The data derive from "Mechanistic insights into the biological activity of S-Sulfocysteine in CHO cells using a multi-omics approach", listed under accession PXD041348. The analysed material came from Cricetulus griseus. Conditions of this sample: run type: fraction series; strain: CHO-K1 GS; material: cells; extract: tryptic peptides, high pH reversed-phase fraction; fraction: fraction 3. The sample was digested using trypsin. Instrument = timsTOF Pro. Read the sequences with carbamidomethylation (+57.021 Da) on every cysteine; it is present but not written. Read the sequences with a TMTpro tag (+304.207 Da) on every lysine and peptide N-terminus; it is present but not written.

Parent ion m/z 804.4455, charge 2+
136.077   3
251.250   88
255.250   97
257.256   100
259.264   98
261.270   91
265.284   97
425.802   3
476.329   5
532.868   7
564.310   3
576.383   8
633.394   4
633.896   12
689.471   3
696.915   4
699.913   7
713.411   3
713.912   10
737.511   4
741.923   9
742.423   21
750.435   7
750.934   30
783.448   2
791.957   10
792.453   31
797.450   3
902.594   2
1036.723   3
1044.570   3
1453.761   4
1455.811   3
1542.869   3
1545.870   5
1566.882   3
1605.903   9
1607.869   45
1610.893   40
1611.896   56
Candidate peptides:
1. QMPYFGEK	0.60
Measured neutral mass: 1606.876 Da
Peak assignments:
136.077,immonium Y
564.310,b2+
1044.570,y6+
1607.869,parent+